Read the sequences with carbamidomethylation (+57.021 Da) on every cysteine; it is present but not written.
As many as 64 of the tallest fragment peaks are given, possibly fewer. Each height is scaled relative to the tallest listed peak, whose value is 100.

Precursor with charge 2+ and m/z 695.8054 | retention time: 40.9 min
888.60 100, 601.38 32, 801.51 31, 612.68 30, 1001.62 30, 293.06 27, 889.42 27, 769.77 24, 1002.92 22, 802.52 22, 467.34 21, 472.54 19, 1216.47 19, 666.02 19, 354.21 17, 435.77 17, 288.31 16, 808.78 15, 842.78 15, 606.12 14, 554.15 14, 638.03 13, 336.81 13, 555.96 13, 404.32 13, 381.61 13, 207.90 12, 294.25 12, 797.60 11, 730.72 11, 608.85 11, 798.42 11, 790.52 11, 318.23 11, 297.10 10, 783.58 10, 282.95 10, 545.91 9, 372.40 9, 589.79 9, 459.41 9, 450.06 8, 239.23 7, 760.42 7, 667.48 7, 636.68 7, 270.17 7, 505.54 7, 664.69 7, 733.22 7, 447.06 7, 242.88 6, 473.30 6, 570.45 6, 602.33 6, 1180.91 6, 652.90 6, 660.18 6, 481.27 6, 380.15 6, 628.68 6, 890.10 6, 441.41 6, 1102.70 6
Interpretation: GSGSTISEAECHR
Match probability: 99%
Next best: n/a
Formula: C53H87N19O23S; Precursor mass error: +1.4 ppm; Share of listed intensity explained: 33%; Protein's organism: Bos taurus; Order taken from the database: S2-S4, E8-A9, C11-H12
Identified fragments:
mz,ion
888.60,y7
601.38,y4
801.51,y6
1001.62,y8
889.42,y7 M+1
472.54,y3
1216.47,b12
790.52,b9
372.40,b5-H2O
667.48,y12++
602.33,y4 M+1
1102.70,y9

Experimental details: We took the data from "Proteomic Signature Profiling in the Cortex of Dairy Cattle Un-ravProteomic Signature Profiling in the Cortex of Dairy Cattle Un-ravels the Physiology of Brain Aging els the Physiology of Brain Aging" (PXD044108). The sample originates from Bos taurus. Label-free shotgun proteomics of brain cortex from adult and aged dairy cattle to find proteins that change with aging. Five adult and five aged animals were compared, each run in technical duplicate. Sample conditions: material: brain cortex; health: healthy; treatment: adult (7-12 years). Digestion of the proteins employed trypsin. Fragmentation by CID; spectra measured on LTQ Orbitrap. Fragment masses are of low resolution, good to about 0.5 m/z.